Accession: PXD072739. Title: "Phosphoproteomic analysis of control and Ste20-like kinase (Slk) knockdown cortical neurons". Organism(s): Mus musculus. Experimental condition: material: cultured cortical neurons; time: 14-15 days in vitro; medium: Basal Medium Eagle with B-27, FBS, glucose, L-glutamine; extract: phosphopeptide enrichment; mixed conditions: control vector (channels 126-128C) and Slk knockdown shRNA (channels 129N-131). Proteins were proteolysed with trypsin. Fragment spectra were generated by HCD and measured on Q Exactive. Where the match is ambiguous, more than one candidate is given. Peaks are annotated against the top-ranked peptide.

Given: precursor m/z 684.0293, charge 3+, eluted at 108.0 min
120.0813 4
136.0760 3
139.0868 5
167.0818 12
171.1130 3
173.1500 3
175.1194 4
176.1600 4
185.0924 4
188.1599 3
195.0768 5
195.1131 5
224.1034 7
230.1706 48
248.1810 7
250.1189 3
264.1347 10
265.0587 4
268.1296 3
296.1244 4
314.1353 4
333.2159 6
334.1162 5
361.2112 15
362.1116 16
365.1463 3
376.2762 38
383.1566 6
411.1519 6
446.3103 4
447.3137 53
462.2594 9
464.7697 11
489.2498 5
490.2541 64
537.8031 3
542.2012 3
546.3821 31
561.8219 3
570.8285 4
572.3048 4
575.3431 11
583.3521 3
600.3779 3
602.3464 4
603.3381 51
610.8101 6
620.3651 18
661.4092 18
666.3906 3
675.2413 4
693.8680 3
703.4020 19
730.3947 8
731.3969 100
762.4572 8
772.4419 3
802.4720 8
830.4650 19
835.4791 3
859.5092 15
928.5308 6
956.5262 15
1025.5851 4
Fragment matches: internal VA = 171.1130, internal PP = 195.1131, intact tag = 230.1706, internal PS(ph) = 265.0587, internal PTD-H2O = 296.1244, internal PTD = 314.1353, a1 = 333.2159, b1 = 361.2112, internal PPS(ph) = 362.1116, y1 = 376.2762, y2 = 447.3137, a2 = 462.2594, y7-H3PO4²⁺ = 464.7697, b2 = 490.2541, y3 = 546.3821, y9-H3PO4²⁺ = 561.8219, a3 = 575.3431, b3 = 603.3381, y9²⁺ = 610.8101, y4 = 661.4092, internal PPS(ph)PTD = 675.2413, a4 = 703.4020, b4 = 731.3969, y5 = 762.4572, a5 = 802.4720, b5 = 830.4650, y6 = 859.5092, y7-H3PO4 = 928.5308, y8-H3PO4 = 1025.5851
Top hit: (tmt)-MEIQVPPS(ph)PTDVAK(tmt), probability 0.99
Bonds covered: 11 of 13
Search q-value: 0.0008
Protein: Rho GTPase-activating protein 21 (Arhgap21, Q6DFV3)
Species: Mus musculus
Observed mass: 2049.066 Da
Order taken from the database: P6-S8